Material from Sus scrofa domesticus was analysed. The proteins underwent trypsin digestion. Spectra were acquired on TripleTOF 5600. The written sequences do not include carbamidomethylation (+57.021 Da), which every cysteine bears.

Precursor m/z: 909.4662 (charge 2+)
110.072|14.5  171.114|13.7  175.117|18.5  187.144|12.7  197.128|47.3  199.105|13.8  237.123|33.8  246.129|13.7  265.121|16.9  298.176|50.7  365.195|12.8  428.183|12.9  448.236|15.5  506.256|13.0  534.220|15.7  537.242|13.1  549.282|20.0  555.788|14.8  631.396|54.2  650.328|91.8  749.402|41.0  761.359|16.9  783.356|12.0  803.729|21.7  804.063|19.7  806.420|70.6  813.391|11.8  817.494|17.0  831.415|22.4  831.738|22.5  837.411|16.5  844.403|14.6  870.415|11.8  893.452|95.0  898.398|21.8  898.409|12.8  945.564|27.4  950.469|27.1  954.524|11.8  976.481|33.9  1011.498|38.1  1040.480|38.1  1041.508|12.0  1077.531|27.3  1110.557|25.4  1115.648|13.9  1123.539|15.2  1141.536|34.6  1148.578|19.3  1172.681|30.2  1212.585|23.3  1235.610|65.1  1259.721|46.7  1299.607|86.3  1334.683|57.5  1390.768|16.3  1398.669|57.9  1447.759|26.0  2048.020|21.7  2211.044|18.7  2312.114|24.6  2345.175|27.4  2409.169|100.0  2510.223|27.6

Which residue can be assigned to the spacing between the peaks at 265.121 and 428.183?
Gap of 163.062 observed, consistent with residue mass 163.063 for tyrosine (Y).

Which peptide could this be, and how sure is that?
TYYMSGGLQSVPIVFR (confidence 0.99)

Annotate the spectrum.
175.117 y(1), 237.123 a(2), 265.121 b(2), 428.183 b(3), 631.396 y(5), 817.494 y(7), 945.564 y(8), 1115.648 y(10), 1172.681 y(11), 1259.721 y(12), 1390.768 y(13)

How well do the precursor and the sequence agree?
theoretical_mz=909.4664; error=-0.2 ppm.

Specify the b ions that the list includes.
b2 and b3.

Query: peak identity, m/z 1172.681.
The identity of the m/z 1172.681 peak is y(11): the last 11 residues (GGLQSVPIVFR), charge 1+.

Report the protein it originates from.
Pyruvate dehydrogenase E1 component subunit beta (PDHB, A0A8D1B2N4), residues 131 to 146.